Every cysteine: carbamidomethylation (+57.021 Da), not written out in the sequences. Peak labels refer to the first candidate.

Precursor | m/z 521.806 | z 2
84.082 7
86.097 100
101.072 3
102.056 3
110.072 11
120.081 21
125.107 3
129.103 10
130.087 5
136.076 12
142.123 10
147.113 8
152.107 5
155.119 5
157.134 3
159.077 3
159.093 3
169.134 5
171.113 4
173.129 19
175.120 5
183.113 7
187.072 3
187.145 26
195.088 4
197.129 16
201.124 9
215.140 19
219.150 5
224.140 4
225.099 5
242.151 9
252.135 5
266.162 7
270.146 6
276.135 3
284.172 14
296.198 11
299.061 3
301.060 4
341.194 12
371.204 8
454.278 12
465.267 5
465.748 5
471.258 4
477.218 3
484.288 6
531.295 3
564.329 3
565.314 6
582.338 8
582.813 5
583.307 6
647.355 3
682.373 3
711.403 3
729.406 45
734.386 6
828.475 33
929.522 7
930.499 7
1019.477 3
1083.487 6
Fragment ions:
84.082 → K-NH3 immonium
86.097 → L/I immonium
101.072 → Q immonium
110.072 → H immonium
120.081 → F immonium
129.103 → y1-H2O
130.087 → y1-NH3
147.113 → y1
171.113 → internal-LG
173.129 → internal-TV-CO
183.113 → internal-TV-H2O
187.145 → a2
195.088 → internal-GH
197.129 → b2-H2O
201.124 → internal-TV
215.140 → b2
242.151 → internal-QL
266.162 → y2-H2O
276.135 → internal-FQ
284.172 → y2
296.198 → b3-H2O
341.194 → y3
454.278 → y4
465.267 → y8^2
565.314 → y5-NH3
582.338 → y5
729.406 → y6
828.475 → y7
929.522 → y8
Best match: LTVFQLGHK (0.99)
Mods: none
Formula: C49H79N13O12
Calculated mass: 1041.5971 Da
Backbone bonds with an ion: 8 of 8
Species: Sordaria macrospora
Measured neutral mass: 1041.597 Da

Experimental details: The sample was prepared from Sordaria macrospora. Sample details: material: mycelium; medium: Sordaria Westergaard's medium with 50 nM biotin and 40 mg/L arginine; time: 4 days growth; treatment: biotin boost 10 µM, 30 min; extract: biotin affinity purification (Strep-Tactin). Digestion: trypsin. These spectra were measured on Q Exactive HF. Fragment m/z values are singly charged equivalents where a charge could be assigned, and as recorded otherwise.